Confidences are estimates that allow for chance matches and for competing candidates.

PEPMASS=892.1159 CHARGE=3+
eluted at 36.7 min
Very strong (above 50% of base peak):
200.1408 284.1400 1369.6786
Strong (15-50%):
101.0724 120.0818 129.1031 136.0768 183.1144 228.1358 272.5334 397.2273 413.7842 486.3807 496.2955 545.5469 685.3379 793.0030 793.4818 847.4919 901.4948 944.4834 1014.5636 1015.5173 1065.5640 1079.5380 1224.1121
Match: QVPWLVYQYQPDNVFFSHAAHK - 0.60
Neutral mass: 2673.326 Da
Matched peaks: 101.0724 (a1+), 120.0818 (immonium F), 129.1031 (y1-H2O+), 136.0768 (immonium Y), 200.1408 (a2+), 228.1358 (b2+), 284.1400 (PW internal), 397.2273 (PWL internal), 496.2955 (VPWL internal), 685.3379 (y12++), 944.4834 (y8+), 1224.1121 (y20++), 1369.6786 (y12+)

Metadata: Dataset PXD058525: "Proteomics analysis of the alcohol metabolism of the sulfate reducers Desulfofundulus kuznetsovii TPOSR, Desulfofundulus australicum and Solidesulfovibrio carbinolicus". Recorded for this sample: material: cells; genotype: wild type; treatment: electron donor: ethanol; dose: 20 mM; medium: sulfate basal medium with cobalt and vitamin B12; time: mid-exponential phase. The sample was digested using trypsin. How were the spectra acquired? On Orbitrap Exploris 480, using HCD.